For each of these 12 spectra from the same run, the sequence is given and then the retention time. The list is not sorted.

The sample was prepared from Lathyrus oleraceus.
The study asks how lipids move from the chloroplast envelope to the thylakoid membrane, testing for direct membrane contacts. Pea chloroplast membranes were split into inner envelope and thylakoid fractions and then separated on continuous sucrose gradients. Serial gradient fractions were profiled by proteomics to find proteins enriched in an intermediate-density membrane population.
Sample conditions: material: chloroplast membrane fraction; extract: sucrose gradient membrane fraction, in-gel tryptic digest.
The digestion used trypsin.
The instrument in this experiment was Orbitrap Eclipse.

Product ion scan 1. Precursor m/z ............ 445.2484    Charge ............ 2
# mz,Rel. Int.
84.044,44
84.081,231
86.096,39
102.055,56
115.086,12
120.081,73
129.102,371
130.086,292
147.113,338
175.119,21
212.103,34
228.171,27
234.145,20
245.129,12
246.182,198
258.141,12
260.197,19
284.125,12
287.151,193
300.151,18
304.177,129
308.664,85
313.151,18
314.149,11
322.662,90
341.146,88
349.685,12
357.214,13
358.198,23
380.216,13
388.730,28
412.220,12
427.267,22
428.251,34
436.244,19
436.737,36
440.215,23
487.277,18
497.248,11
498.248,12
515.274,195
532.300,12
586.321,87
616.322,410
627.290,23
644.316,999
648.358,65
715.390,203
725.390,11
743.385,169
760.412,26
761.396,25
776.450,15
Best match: FRPNEVK 0.98
Peak identities:
644.316  b5
616.322  a5
129.102  y1-H2O
147.113  y1
130.086  y1-NH3
84.081  imm K-NH3
715.390  a6
246.182  y2
515.274  b4
287.151  b2-NH3
743.385  b6
304.177  b2
322.662  b5 2+
341.146  int(PNE)
586.321  y5
120.081  imm F
102.055  imm E
84.044  imm E-H2O
436.737  precursor-NH3 2+
212.103  int(PN)
228.171  y2-H2O
358.198  y3-NH3
627.290  b5-NH3
440.215  int(PNEV)
436.244  precursor-H2O 2+
487.277  a4
357.214  y3-H2O
258.141  b4 2+
498.248  b4-NH3
314.149  b5-NH3 2+
497.248  int(RPNE)
725.390  y6-NH3
Eluted at 13.8 min

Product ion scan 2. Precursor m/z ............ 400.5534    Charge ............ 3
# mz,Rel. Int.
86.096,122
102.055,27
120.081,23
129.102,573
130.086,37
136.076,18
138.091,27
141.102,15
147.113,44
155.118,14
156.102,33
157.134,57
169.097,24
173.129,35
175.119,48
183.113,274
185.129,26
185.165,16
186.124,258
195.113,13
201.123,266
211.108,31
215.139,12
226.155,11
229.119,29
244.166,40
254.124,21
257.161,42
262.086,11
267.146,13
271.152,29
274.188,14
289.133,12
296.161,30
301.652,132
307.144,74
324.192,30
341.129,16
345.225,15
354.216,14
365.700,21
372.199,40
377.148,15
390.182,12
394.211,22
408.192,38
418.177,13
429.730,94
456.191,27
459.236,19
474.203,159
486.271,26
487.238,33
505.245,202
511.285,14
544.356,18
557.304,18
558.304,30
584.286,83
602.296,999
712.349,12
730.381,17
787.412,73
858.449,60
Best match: EVLAGKPPTC(cam)K 0.99
Peak identities:
602.296  y5
129.102  y1-H2O
201.123  a2
186.124  int(GK)
505.245  y4
301.652  y5 2+
86.096  imm L/I
429.730  y8 2+
584.286  y5-H2O
307.144  y2
787.412  y7
858.449  y8
157.134  int(LA-CO)
147.113  y1
257.161  int(AGK)
408.192  y3
130.086  y1-NH3
487.238  y4-H2O
211.108  b2-H2O
324.192  b3-H2O
296.161  int(PPT)
229.119  b2
102.055  a1
456.191  int(PPTC(cam))
185.129  int(LA)
486.271  y9 2+
394.211  y7 2+
365.700  y6 2+
354.216  int(AGKP)
195.113  int(PP)
289.133  y2-H2O
390.182  y3-H2O
262.086  int(TC(cam))
226.155  int(KP)
Eluted at 16.9 min

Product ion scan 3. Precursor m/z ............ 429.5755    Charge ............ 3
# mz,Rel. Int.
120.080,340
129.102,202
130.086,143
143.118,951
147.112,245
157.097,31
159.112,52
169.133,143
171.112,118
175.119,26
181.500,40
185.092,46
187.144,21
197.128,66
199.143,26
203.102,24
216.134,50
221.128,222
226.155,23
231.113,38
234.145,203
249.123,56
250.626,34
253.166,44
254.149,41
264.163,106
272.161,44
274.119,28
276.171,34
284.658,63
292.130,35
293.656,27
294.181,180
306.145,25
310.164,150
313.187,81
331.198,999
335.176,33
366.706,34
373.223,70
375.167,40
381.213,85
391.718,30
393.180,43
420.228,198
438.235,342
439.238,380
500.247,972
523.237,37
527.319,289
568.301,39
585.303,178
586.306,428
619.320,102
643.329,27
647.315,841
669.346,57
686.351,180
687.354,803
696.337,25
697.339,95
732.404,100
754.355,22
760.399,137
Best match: LRDDFLPVPSK 0.99
Peak identities:
331.198  y3
500.247  b4
647.315  b5
120.080  imm F
527.319  y5
147.112  y1
234.145  y2
129.102  y1-H2O
420.228  b7-H2O 2+
130.086  y1-NH3
169.133  int(PV-CO)
760.399  b6
264.163  y5 2+
619.320  a5
732.404  a6
313.187  y3-H2O
197.128  int(PV)
216.134  y2-H2O
185.092  int(PS)
253.166  b2-NH3
250.626  b4 2+
157.097  y3-H2O 2+
Further peaks fit a co-eluting peptide: GLTFGSFK, charge 2, m/z 428.73; its peaks: b2 171.112, b3 272.161, y2 294.181, y3 381.213, y4 438.235, y5 585.303, y6 686.351
Eluted at 58.7 min

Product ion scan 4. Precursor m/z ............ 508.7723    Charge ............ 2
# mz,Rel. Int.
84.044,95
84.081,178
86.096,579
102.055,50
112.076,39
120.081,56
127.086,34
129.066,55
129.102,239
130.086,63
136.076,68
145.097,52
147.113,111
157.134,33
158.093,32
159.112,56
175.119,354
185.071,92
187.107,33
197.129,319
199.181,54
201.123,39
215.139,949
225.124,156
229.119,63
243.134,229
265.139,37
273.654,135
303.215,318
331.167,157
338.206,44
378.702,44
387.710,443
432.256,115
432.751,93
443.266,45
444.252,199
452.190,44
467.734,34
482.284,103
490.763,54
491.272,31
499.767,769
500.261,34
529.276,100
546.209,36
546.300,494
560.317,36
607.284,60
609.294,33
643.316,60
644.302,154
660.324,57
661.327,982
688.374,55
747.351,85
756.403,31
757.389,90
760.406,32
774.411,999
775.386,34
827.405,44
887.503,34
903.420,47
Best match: ELLDNEKR 0.99
Peak identities:
774.411  y6
661.327  y5
215.139  a2
499.767  precursor-H2O 2+
86.096  imm L/I
546.300  y4
387.710  y6 2+
175.119  y1
303.215  y2
243.134  b2
444.252  y7 2+
84.081  imm K-NH3
331.167  y5 2+
225.124  b2-H2O
644.302  y5-NH3
273.654  y4 2+
432.256  y3
529.276  y4-NH3
84.044  imm E-H2O
757.389  y6-NH3
229.119  int(LD)
643.316  y5-H2O
102.055  a1
378.702  y6-H2O 2+
338.206  b3-H2O
201.123  int(LD-CO)
265.139  y4-NH3 2+
500.261  precursor-NH3 2+
887.503  y7
158.093  y1-NH3
756.403  y6-H2O
Eluted at 14.8 min

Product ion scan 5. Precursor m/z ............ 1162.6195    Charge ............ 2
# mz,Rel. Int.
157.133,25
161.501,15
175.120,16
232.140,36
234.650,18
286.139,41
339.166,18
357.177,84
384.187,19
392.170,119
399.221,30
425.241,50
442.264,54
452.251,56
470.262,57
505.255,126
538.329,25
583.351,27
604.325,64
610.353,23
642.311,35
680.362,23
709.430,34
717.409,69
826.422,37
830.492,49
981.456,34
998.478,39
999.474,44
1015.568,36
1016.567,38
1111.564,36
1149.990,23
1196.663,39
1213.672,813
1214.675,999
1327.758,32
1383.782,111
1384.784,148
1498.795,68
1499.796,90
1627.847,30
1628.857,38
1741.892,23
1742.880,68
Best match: ALGDLLNEDGIPTGQILVIC(cam)GR 0.99
Peak identities:
1214.675  y11 M+1
1213.672  y11
1384.784  y13 M+1
505.255  y4
392.170  y3
1383.782  y13
1499.796  y14 M+1
357.177  b4
717.409  y6
1498.795  y14
604.325  y5
470.262  b5
452.251  b5-H2O
442.264  a5
830.492  y7
999.474  b10 M+1
286.139  int(LGD)
998.478  b10
1016.567  y9 M+1
1628.857  y15 M+1
826.422  b8
1111.564  b11
232.140  y2
1015.568  y9
981.456  b10-NH3
399.221  int(LGDL)
1627.847  y15
583.351  b6
157.133  a2
610.353  int(PTGQIL)
680.362  b7-NH3
1741.892  y16
384.187  int(PTGQ)
339.166  b4-H2O
175.120  y1
Eluted at 109.2 min

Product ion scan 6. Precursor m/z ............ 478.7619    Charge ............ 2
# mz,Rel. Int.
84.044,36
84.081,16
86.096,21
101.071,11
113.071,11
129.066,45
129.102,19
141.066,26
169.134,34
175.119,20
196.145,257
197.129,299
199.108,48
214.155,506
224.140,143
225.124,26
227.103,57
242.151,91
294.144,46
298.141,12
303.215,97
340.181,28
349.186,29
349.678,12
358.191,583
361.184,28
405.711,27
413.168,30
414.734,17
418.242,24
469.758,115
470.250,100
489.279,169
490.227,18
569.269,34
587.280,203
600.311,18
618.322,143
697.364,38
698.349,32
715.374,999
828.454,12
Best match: QLPEADRK 0.99
Peak identities:
715.374  y6
358.191  y6 2+
214.155  a2
489.279  y4
618.322  y5
224.140  b2-H2O
469.758  precursor-H2O 2+
470.250  precursor-NH3 2+
303.215  y2
242.151  b2
227.103  int(PE)
199.108  int(PE-CO)
697.364  y6-H2O
84.044  imm E-H2O
569.269  int(PEADR)
698.349  y6-NH3
413.168  int(PEAD)
349.186  y6-H2O 2+
405.711  b7 2+
225.124  b2-NH3
418.242  y3
86.096  imm L/I
129.102  y1-H2O
600.311  y5-H2O
414.734  y7 2+
84.081  imm K-NH3
298.141  int(PEA)
828.454  y7
349.678  y6-NH3 2+
101.071  a1
Eluted at 12.4 min

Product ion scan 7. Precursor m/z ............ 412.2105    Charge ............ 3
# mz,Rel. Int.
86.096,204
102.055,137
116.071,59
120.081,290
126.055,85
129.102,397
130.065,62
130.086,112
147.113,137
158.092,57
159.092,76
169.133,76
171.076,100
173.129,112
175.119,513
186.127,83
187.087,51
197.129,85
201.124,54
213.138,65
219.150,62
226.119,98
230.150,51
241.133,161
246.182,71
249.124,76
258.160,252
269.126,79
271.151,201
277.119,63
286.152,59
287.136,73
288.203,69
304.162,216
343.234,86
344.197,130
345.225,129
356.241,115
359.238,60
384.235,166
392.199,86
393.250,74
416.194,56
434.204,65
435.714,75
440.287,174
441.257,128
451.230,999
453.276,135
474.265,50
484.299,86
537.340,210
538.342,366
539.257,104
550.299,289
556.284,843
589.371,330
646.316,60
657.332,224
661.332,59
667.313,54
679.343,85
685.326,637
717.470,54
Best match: RNLGDEVFER 0.99
Peak identities:
451.230  y3
556.284  b5
685.326  b6
175.119  y1
120.081  imm F
550.299  y4
657.332  a6
304.162  y2
86.096  imm L/I
271.151  b2
384.235  b3
102.055  imm E
441.257  b4
356.241  a3
539.257  b5-NH3
226.119  y3 2+
679.343  y5
249.124  int(FE-CO)
287.136  y2-NH3
434.204  y3-NH3
277.119  int(FE)
286.152  y2-H2O
661.332  y5-H2O
158.092  y1-NH3
667.313  b6-H2O
Eluted at 37.4 min

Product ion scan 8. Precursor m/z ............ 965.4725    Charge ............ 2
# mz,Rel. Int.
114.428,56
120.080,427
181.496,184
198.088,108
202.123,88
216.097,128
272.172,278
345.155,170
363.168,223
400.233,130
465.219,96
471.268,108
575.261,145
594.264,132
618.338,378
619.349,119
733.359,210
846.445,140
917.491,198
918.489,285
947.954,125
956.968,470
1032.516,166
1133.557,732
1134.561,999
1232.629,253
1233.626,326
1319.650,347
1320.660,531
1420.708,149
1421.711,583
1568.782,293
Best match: QSFFTSVTDALDFAQPR 0.99
Peak identities:
1134.561  y10 M+1
1133.557  y10
1320.660  y12 M+1
956.968  precursor-NH3 2+
120.080  imm F
618.338  y5
1319.650  y12
1233.626  y11 M+1
272.172  y2
1232.629  y11
363.168  b3
733.359  y6
917.491  y8
345.155  b3-H2O
1032.516  y9
1420.708  y13
846.445  y7
594.264  b5-NH3
400.233  y3
216.097  b2
198.088  b2-H2O
471.268  y4
Eluted at 109.2 min

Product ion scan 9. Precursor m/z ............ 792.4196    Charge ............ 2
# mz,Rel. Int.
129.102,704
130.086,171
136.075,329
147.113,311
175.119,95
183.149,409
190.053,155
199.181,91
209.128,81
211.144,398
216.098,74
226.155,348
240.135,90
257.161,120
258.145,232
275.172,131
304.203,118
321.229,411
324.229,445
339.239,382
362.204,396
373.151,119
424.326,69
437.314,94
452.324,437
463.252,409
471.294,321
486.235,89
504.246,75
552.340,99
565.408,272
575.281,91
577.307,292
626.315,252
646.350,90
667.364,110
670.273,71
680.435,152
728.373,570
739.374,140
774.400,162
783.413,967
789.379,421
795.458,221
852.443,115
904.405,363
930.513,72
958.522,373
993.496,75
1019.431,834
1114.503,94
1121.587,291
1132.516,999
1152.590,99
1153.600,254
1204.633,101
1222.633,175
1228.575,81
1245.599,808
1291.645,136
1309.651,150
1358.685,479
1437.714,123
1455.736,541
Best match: KPLLLDDYYTSQK 0.99
Peak identities:
1132.516  y9
783.413  precursor-H2O 2+
1019.431  y8
1245.599  y10
129.102  y1-H2O
728.373  y12 2+
1455.736  y12
1358.685  y11
324.229  int(PLL)
452.324  b4
789.379  y6
321.229  b3-H2O
463.252  y4
183.149  int(PL-CO)
211.144  int(PL)
362.204  y3
339.239  b3
958.522  b8
904.405  y7
226.155  b2
136.075  imm Y
147.113  y1
1121.587  b9
565.408  b5
626.315  y5
258.145  y2-NH3
795.458  b7
1222.633  b10
130.086  y1-NH3
680.435  b6
275.172  y2
1437.714  b12
257.161  y2-H2O
667.364  int(PLLLDD)
1204.633  b10-H2O
552.340  int(PLLLD)
437.314  int(PLLL)
1114.503  y9-H2O
209.128  b2-NH3
1228.575  y10-NH3
216.098  int(SQ)
424.326  a4
Eluted at 55.6 min

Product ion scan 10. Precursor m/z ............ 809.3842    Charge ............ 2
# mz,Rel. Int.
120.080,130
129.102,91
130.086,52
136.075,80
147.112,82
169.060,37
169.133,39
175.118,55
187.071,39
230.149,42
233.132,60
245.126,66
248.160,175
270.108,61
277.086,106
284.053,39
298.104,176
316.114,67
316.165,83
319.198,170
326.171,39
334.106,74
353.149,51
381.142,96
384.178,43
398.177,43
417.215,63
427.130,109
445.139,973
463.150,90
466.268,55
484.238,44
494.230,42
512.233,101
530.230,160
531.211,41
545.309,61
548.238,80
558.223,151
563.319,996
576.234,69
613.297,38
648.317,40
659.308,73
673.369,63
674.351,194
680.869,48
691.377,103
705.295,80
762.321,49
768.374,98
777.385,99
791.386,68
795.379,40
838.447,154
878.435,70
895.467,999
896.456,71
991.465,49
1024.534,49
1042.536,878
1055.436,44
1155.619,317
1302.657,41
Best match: EGEM(ox)LFGFQPFATK 0.99
Peak identities:
895.467  y8
563.319  y5
445.139  b4-H2O
1042.536  y9
1155.619  y10
674.351  y6-NH3
298.104  b3-H2O
248.160  y2
319.198  y3
838.447  y7
558.223  b5-H2O
120.080  imm F
277.086  int(EM(ox))
691.377  y6
512.233  b5-CH4SO
777.385  precursor-CH4SO 2+
129.102  y1-H2O
463.150  b4
316.165  int(PFA)
147.112  y1
548.238  a5
705.295  b6-H2O
334.106  int(GEM(ox))
659.308  b6-CH4SO
878.435  y8-NH3
576.234  b5
316.114  b3
245.126  int(PF)
673.369  y6-H2O
417.215  int(PFAT)
545.309  y5-H2O
466.268  y4
130.086  y1-NH3
1024.534  y9-H2O
230.149  y2-H2O
1302.657  y11
187.071  b2
169.060  b2-H2O
Eluted at 90.6 min

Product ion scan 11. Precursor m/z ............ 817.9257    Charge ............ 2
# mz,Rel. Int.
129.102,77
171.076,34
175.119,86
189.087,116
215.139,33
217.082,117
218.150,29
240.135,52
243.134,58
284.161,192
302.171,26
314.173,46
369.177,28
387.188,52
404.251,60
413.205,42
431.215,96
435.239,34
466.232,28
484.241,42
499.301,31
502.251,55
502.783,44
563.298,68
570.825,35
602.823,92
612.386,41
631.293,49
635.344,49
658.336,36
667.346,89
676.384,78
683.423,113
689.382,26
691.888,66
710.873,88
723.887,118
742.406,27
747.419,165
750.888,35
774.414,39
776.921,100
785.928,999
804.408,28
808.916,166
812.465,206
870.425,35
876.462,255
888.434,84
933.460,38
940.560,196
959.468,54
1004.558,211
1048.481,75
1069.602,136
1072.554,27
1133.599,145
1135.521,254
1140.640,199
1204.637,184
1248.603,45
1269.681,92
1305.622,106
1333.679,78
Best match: STLEAEKEALQM(ox)LR 0.99
Peak identities:
785.928  precursor-CH4SO 2+
876.462  y7
1004.558  y8
812.465  y7-CH4SO
1140.640  y10-CH4SO
940.560  y8-CH4SO
284.161  b3-H2O
1204.637  y10
808.916  precursor-H2O 2+
747.419  y6
1133.599  y9
1069.602  y9-CH4SO
723.887  y12 2+
189.087  b2
683.423  y6-CH4SO
431.215  b4
602.823  y10 2+
1269.681  y11-CH4SO
667.346  y11 2+
175.119  y1
888.434  b8
1333.679  y11
676.384  y5
563.298  y4
691.888  y12-CH4SO 2+
243.134  int(LE)
502.251  b5
959.468  b9
635.344  y11-CH4SO 2+
631.293  b6
314.173  int(LEA)
502.783  y8 2+
413.205  b4-H2O
484.241  b5-H2O
612.386  y5-CH4SO
774.414  y13 2+
658.336  y11-H2O 2+
570.825  y10-CH4SO 2+
870.425  b8-H2O
171.076  b2-H2O
435.239  y3
215.139  int(TL)
499.301  y4-CH4SO
1072.554  b10
742.406  y13-CH4SO 2+
302.171  b3
Further peaks fit a co-eluting peptide: SELGLSDEDDAVSVAK, charge 2, m/z 817.89; its peaks: b2 217.082, y2 218.150, b4 387.188, y4 404.251, y7 689.382, y8 804.408, y9 933.460, y10 1048.481, y11 1135.521, y12 1248.603, y13 1305.622
Eluted at 60.5 min

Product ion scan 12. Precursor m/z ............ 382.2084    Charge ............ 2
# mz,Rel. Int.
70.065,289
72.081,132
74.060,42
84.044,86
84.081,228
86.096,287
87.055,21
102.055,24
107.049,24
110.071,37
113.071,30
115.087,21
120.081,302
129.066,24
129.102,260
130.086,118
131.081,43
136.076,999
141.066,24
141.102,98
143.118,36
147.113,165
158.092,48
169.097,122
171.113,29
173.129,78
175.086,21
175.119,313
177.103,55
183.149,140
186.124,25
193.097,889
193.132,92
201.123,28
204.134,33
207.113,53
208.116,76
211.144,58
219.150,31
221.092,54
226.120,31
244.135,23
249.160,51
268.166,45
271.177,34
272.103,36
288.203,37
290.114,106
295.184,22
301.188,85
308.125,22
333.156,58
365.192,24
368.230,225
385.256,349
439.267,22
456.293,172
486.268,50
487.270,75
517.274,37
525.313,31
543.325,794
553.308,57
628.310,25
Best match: GYSAPIR 0.99
Peak identities:
136.076  imm Y
193.097  a2
543.325  y5
385.256  y3
175.119  y1
70.065  imm P
86.096  imm L/I
368.230  y3-NH3
456.293  y4
183.149  int(PI-CO)
169.097  int(AP)
290.114  b3-H2O
141.102  int(AP-CO)
211.144  int(PI)
221.092  b2
158.092  y1-NH3
288.203  y2
271.177  y2-NH3
525.313  y5-H2O
308.125  b3
439.267  y4-NH3
Eluted at 19.6 min